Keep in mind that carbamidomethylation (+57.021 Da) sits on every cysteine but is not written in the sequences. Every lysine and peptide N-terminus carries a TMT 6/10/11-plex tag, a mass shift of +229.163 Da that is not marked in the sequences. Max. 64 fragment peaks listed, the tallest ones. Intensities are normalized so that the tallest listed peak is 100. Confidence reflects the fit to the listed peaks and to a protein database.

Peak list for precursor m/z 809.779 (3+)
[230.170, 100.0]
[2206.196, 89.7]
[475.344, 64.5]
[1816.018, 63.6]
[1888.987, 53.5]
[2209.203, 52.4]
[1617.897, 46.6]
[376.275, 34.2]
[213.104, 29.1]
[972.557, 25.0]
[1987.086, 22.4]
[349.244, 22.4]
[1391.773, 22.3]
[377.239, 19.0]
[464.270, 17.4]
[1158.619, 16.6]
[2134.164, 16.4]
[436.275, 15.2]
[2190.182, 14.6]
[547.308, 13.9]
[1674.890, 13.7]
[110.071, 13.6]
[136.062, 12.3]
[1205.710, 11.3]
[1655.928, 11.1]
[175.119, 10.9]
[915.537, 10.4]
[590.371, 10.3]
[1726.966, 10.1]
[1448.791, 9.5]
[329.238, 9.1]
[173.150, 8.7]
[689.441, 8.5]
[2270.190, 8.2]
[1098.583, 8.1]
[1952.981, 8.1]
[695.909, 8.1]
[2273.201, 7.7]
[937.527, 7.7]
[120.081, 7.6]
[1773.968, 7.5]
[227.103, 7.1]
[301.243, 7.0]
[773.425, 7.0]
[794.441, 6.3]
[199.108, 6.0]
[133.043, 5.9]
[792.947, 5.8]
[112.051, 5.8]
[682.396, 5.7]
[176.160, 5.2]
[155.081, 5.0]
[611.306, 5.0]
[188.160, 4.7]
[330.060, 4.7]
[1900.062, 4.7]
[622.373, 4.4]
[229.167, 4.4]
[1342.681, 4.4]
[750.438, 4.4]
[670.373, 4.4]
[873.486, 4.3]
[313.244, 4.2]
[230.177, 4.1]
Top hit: FSM[+15.9949]PGFKGEGPEVDVK
Posterior probability: 0.99
Share of listed intensity explained: 49%
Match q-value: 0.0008
Neutral mass: 2426.315 Da
Order not fixed by the main ion series: P4-K7, G8-E9, P11-E12
Annotated peaks: 230.170 is tag ion; 475.344 is y2; 1888.987 is b14-CH4SO; 376.275 is y1; 972.557 is y7; 1987.086 is y15-CH4SO; 349.244 is a1; 1391.773 is b9-CH4SO; 377.239 is b1; 464.270 is b2; 1158.619 is y9; 436.275 is a2; 547.308 is b3-CH4SO; 1674.890 is b12-CH4SO; 1205.710 is b7-CH4SO; 915.537 is y6; 590.371 is y3; 1448.791 is b10-CH4SO; 689.441 is y4; 1952.981 is b14; 120.081 is immonium F; 1773.968 is b13-CH4SO; 611.306 is b3; 1900.062 is y14-CH4SO

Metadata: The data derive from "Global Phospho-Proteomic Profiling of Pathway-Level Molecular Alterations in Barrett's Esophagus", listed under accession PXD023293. Sample from Homo sapiens. Recorded for this sample: material: esophageal biopsy; multiplexed: Barrett's esophagus, paired adjacent normal and non-Barrett's control biopsies. The protease here was trypsin. The instrument was Q Exactive HF-X. Note that fragments of known charge are reported as if singly charged.